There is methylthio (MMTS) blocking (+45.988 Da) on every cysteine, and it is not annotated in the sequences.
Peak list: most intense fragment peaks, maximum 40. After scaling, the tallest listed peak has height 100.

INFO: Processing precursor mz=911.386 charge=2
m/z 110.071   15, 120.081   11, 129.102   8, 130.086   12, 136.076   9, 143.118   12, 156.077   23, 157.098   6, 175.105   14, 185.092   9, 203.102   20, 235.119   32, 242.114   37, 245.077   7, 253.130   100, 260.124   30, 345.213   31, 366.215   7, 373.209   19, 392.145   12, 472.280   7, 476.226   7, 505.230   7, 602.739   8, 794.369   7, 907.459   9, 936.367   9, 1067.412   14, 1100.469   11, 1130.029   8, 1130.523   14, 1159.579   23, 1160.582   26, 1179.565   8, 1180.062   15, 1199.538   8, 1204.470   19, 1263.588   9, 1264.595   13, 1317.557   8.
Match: DEFLLHMSEEDWDR (90%)
Molecular formula: C79H112N20O28S | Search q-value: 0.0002 | From protein: (3R)-3-hydroxyacyl-CoA dehydrogenase (Hsd17b8, Q6MGB5) | Taxon: Rattus norvegicus | Precursor neutral mass: 1820.757 Da | Stretches of unproven order: D1-E2, S8-D11, W12-R14
Annotated peaks:
- imm(H), 110.071
- imm(F), 120.081
- b2, 245.077
- b3, 392.145
- y3, 476.226
- b4, 505.230
- y9(2+), 602.739
- y7, 936.367
- y8, 1067.412
- y9, 1204.470
- y10, 1317.557

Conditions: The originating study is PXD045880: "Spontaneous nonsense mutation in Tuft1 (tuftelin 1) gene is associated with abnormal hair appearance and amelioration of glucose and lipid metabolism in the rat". This sample is of Rattus norvegicus origin. Sample conditions: strain: BXH6 recombinant inbred; material: liver; genotype: wild type. Proteins were subjected to digestion with trypsin. Acquisition details: instrument Orbitrap Exploris 480, fragmentation HCD.